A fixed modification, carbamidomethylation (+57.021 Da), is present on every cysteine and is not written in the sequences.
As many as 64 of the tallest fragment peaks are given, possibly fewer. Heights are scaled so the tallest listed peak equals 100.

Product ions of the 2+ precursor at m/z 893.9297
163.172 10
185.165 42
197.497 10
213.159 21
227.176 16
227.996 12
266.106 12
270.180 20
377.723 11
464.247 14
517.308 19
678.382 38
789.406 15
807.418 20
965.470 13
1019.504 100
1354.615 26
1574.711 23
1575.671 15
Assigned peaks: [(678.382, "y6"), (807.418, "y7"), (1019.504, "y9"), (1354.615, "y12"), (1574.711, "y14"), (213.159, "b2"), (270.180, "b3"), (789.406, "y7-H2O"), (185.165, "a2")]
Leading candidate: VIGYGDYPDEPYTGIK
Conf.: fairly confident
Mods: none; Theoretical neutral mass: 1785.8461 Da; Cleavages seen: 6 of 15; Protein match: Hydrogenase large subunit (mbhL1, O66895); Residues: 309-324; Protein's organism: Aquifex aeolicus

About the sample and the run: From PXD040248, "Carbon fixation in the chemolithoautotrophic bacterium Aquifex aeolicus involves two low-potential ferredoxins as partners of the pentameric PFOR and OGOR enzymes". Source species: Aquifex aeolicus. The sample: strain: VF5; material: cells; medium: SME mineral medium with H2/CO2 and thiosulfate; time: late exponential phase; extract: soluble fraction. The peptides come from proteins digested with trypsin. Acquired on Q Exactive with HCD.